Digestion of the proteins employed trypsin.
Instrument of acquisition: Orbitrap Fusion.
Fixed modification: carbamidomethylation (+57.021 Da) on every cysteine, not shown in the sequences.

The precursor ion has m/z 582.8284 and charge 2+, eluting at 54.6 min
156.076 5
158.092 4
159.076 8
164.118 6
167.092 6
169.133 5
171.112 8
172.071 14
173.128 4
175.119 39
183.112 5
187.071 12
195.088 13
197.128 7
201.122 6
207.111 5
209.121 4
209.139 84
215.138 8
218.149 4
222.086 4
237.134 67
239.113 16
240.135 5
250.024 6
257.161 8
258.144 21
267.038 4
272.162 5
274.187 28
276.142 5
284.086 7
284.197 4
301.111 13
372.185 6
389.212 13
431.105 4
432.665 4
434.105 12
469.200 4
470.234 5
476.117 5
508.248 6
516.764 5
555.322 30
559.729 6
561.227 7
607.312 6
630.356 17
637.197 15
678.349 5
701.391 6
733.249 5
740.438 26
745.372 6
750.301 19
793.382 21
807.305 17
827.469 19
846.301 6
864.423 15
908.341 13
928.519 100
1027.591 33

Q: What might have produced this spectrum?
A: HVTSPQALVGR
Probability: 98%
Alternative assignments: n/a

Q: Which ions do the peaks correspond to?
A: 158.092 [y1-NH3], 173.128 [int VT-CO], 175.119 [y1], 183.112 [int VT-H2O], 201.122 [int VT], 209.139 [a2], 237.134 [b2], 284.197 [int ALV], 740.438 [y7], 827.469 [y8], 928.519 [y9], 1027.591 [y10]

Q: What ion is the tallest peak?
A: m/z 928.519 is assigned as y9, that is, the last 9 residues (TSPQALVGR), charge 1+.

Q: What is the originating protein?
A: FAD dependent oxidoreductase domain-containing protein (SPO0543, Q5LW01, Ruegeria pomeroyi), residues 200 to 210.

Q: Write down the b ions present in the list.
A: b2.